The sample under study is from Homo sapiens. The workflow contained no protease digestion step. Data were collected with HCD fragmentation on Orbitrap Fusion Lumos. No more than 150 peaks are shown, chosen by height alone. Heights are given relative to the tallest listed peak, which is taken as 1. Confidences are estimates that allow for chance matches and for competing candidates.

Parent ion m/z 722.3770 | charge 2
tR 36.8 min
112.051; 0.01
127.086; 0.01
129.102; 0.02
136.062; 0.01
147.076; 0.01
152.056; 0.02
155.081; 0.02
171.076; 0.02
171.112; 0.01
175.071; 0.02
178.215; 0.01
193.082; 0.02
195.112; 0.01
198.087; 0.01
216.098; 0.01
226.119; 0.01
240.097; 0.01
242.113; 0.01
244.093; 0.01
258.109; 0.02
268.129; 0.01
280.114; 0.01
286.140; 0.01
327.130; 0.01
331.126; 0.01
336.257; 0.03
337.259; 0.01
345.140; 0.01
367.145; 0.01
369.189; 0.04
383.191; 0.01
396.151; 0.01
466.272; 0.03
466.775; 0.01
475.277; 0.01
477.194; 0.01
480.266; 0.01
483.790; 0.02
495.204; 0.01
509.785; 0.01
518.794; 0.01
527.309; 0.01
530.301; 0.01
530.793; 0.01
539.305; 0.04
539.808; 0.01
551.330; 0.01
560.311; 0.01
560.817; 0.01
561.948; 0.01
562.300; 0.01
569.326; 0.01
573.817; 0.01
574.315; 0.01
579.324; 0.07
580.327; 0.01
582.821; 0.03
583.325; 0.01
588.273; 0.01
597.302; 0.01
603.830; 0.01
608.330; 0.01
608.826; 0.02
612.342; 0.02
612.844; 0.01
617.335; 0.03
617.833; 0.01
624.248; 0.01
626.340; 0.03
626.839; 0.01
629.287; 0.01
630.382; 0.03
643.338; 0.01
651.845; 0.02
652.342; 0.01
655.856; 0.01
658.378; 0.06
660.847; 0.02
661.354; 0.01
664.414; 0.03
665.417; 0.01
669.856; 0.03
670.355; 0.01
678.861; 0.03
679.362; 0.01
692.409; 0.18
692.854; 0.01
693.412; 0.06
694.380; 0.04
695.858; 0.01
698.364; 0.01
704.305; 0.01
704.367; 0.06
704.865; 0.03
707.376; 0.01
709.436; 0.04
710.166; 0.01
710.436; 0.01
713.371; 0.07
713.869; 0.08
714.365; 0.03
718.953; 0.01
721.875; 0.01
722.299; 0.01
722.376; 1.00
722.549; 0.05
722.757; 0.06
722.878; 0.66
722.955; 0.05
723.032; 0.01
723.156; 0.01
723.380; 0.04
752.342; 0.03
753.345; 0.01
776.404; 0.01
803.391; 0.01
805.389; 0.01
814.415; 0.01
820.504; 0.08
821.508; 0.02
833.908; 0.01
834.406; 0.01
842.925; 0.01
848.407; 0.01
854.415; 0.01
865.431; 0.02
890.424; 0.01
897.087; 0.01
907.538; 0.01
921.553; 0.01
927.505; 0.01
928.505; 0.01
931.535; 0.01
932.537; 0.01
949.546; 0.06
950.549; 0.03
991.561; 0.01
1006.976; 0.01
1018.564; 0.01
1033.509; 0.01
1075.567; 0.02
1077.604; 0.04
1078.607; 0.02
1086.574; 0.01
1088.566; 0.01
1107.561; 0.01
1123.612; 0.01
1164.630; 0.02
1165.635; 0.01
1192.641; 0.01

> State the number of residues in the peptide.
Its length is 13 residues.

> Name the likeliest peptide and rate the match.
(pyro)-QTRPILKEQSSSS
Conf.: 99%

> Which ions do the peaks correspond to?
175.07: y2-H2O
193.08: y2
198.09: internal QS-H2O
216.10: internal QS
240.10: internal EQ-H2O
258.11: internal EQ
280.11: y3
327.13: internal EQS-H2O
345.14: internal EQS
367.15: y4
369.19: b3
466.27: b8-H2O^2
466.78: b8-H2O^2 13C
475.28: b8^2
477.19: y5-H2O
495.20: y5
530.30: b9-H2O^2
530.79: b9-NH3^2
539.31: b9^2
539.81: b9^2 13C
551.33: a5
562.30: b5-NH3
573.82: b10-H2O^2
574.32: b10-H2O^2 13C
579.32: b5
580.33: b5 13C
582.82: b10^2
583.33: b10^2 13C
617.34: b11-H2O^2
617.83: b11-H2O^2 13C
624.25: y6
626.34: b11^2
626.84: b11^2 13C
660.85: b12-H2O^2
661.35: b12-H2O^2 13C
664.41: a6
665.42: a6 13C
669.86: b12^2
670.36: b12^2 13C
692.41: b6
693.41: b6 13C
713.37: p-H2O^2
713.87: p-NH3^2
714.37: p-NH3^2 13C
722.38: p^2
722.88: p^2 13C
752.34: y7
753.35: y7 13C
820.50: b7
821.51: b7 13C
848.41: y8-NH3
865.43: y8
921.55: a8
931.54: b8-H2O
932.54: b8-H2O 13C
949.55: b8
950.55: b8 13C
1075.57: y10
1077.60: b9
1078.61: b9 13C
1164.63: b10
1165.64: b10 13C

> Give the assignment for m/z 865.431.
It is y8 at m/z 865.431: the last 8 residues (LKEQSSSS), charge 1+.

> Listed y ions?
y2, y3, y4, y5, y6, y7, y8 and y10.

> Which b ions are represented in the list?
b3, b5, b6, b7, b8, b9, b10, b11 and b12.

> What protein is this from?
Keratin, type I cytoskeletal 16 (KRT16, P08779), residues 454 to 466.